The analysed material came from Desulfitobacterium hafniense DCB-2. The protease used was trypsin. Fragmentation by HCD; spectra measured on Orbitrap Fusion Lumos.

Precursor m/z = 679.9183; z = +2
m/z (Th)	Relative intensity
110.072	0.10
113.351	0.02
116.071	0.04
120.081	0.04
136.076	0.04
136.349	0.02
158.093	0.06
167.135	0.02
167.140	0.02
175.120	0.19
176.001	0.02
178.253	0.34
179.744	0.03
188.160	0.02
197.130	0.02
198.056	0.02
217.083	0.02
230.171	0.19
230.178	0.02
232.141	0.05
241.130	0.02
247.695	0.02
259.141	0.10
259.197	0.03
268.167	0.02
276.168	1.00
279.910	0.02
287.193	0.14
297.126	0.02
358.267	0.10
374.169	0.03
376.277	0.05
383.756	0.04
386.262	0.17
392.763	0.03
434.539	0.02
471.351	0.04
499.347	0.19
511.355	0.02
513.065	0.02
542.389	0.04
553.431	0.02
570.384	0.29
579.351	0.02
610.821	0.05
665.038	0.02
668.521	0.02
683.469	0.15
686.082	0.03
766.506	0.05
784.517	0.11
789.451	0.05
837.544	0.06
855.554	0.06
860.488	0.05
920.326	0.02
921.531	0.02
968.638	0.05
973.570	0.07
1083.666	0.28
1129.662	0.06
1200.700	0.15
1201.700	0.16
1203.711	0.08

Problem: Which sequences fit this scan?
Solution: (tmt)-GVLALTALDTR (prob. 0.99)

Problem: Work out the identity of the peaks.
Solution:
276.168: y(2)
570.384: b(4)
1083.666: b(9)
175.120: y(1)
499.347: b(3)
230.171: whole tag
386.262: b(2)
683.469: b(5)
287.193: b(1)
784.517: b(6)
358.267: a(2)
259.141: y(2)-NH3
973.570: y(9)
855.554: b(7)
158.093: y(1)-NH3
837.544: b(7)-H2O
860.488: y(8)
968.638: b(8)
766.506: b(6)-H2O
789.451: y(7)
542.389: a(4)
471.351: a(3)
374.169: y(3)-NH3
259.197: a(1)
217.083: internal DT

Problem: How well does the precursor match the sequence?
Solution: +6.5 ppm, based on a calculated m/z of 679.9139.